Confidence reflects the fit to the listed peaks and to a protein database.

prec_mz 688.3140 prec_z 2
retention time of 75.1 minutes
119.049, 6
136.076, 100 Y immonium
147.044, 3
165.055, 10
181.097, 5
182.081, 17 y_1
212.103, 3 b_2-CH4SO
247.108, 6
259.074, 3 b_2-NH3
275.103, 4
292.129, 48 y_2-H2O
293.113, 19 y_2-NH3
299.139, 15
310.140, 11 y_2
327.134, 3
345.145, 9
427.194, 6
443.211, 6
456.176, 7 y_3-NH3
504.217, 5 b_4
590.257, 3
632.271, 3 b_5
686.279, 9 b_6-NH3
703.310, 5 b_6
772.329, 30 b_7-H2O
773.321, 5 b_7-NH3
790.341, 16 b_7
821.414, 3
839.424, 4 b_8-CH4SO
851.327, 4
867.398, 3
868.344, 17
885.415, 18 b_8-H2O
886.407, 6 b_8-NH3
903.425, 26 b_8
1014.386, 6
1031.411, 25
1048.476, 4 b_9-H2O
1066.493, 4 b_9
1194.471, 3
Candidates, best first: {"QM[Oxidation]IDQASLYQY": "secure, 99%"}
PTMs: oxidation on M2
Elemental formula: C60H90N14O21S
Calculated mass: 1374.6126 Da
Matched intensity: 71%
Bond coverage: 7 of 10
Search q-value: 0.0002
Protein match: NF-kappa-B inhibitor zeta (NFKBIZ, Q9BYH8)
Protein's organism: Homo sapiens
Observed mass: 1374.613 Da
Order not fixed by the main ion series: Q1-D4

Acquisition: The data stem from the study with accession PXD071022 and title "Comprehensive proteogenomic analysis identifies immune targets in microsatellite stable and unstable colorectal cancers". The sample was taken from Homo sapiens. The sample: material: primary tumor tissue (colon); clinical group: gastrointestinal stromal tumor; extract: HLA class I peptides (W6/32 immunoprecipitation). There was no protease digestion in this experiment. Acquisition was done on Orbitrap Ascend.